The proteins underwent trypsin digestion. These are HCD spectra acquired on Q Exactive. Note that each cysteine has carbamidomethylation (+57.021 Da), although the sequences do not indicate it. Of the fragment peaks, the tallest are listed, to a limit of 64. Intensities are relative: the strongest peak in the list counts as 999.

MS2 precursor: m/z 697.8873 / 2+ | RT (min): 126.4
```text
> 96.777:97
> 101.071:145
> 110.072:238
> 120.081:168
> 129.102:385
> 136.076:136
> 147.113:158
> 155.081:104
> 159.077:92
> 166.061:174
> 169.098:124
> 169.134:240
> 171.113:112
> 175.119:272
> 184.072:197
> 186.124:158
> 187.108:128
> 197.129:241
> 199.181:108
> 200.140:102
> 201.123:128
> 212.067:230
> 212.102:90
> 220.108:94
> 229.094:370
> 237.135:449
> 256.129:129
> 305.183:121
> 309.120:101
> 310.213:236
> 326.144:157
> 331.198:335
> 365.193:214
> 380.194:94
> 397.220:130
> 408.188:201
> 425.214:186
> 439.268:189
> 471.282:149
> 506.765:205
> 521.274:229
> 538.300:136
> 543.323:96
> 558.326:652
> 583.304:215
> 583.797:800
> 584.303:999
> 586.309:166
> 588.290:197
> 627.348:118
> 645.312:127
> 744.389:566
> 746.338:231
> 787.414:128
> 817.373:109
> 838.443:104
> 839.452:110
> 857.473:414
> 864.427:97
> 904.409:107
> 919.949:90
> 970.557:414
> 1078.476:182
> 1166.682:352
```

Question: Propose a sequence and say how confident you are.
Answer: NNPVLIGEPGVGKT (prob. 99%)

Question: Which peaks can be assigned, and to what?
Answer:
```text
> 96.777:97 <n/a>
> 101.071:145 <n/a>
> 110.072:238 <n/a>
> 120.081:168 <n/a>
> 129.102:385 <n/a>
> 136.076:136 <n/a>
> 147.113:158 <n/a>
> 155.081:104 <n/a>
> 159.077:92 <n/a>
> 166.061:174 <n/a>
> 169.098:124 <n/a>
> 169.134:240 <n/a>
> 171.113:112 <n/a>
> 175.119:272 <n/a>
> 184.072:197 <n/a>
> 186.124:158 <n/a>
> 187.108:128 <n/a>
> 197.129:241 <n/a>
> 199.181:108 <n/a>
> 200.140:102 <n/a>
> 201.123:128 <n/a>
> 212.067:230 <b2-NH3>
> 212.102:90 <n/a>
> 220.108:94 <n/a>
> 229.094:370 <b2>
> 237.135:449 <n/a>
> 256.129:129 <n/a>
> 305.183:121 <y3>
> 309.120:101 <b3-NH3>
> 310.213:236 <int(PVL)>
> 326.144:157 <b3>
> 331.198:335 <n/a>
> 365.193:214 <n/a>
> 380.194:94 <n/a>
> 397.220:130 <a4>
> 408.188:201 <b4-NH3>
> 425.214:186 <b4>
> 439.268:189 <int(PGVGK)>
> 471.282:149 <n/a>
> 506.765:205 <n/a>
> 521.274:229 <b5-NH3>
> 538.300:136 <b5>
> 543.323:96 <n/a>
> 558.326:652 <y6>
> 583.304:215 <n/a>
> 583.797:800 <n/a>
> 584.303:999 <n/a>
> 586.309:166 <n/a>
> 588.290:197 <n/a>
> 627.348:118 <n/a>
> 645.312:127 <n/a>
> 744.389:566 <y8>
> 746.338:231 <n/a>
> 787.414:128 <n/a>
> 817.373:109 <n/a>
> 838.443:104 <n/a>
> 839.452:110 <n/a>
> 857.473:414 <y9>
> 864.427:97 <n/a>
> 904.409:107 <n/a>
> 919.949:90 <n/a>
> 970.557:414 <y10>
> 1078.476:182 <n/a>
> 1166.682:352 <y12>
```

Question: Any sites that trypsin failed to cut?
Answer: 1, C-terminal to K13.

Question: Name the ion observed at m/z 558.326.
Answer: You are looking at y6 at m/z 558.326, which corresponds to the last 6 residues (PGVGKT), charge 1+.